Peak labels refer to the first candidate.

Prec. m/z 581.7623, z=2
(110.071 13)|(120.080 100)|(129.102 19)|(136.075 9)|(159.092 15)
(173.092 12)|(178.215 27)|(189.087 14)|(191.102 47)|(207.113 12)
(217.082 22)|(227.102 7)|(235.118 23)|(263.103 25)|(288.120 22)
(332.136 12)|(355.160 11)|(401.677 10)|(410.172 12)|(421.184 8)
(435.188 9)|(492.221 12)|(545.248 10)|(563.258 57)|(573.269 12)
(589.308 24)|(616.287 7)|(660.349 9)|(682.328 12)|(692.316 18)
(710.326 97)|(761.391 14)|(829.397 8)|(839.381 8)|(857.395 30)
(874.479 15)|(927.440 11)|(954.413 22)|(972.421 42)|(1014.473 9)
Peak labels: 110.071 -> imm H, 120.080 -> imm F, 173.092 -> y2-H2O+, 189.087 -> internal DT-CO, 191.102 -> y2+, 217.082 -> internal DT, 235.118 -> b2+, 263.103 -> internal FD, 288.120 -> y3-H2O+, 332.136 -> b3-H2O+, 355.160 -> internal PDAA, 410.172 -> internal FFD, 421.184 -> b4+, 435.188 -> y4-H2O+, 492.221 -> b5+, 545.248 -> b6-H2O+, 563.258 -> b6+, 573.269 -> internal PDAAAF, 682.328 -> a7+, 692.316 -> b7-H2O+, 710.326 -> b7+, 829.397 -> a8+, 839.381 -> b8-H2O+, 857.395 -> b8+, 954.413 -> b9-H2O+, 972.421 -> b9+
Leading candidate: HPDAAAFFDTA
Estimated probability: 99%
Lower-ranked matches: none found
PTMs: none; Chemical formula: C53H71N13O17; Precursor error: +0.8 ppm; Matched intensity: 78%; Bonds covered: 7 of 10; Precursor neutral mass: 1161.510 Da; Order not fixed by the main ion series: H1-P2, D3-A4, T10-A11

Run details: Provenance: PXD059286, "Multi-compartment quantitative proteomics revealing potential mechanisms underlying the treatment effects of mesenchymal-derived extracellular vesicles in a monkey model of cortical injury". The sample is from Macaca mulatta. Proteins were proteolysed with trypsin. Recorded with HCD fragmentation (instrument: Orbitrap Fusion Lumos).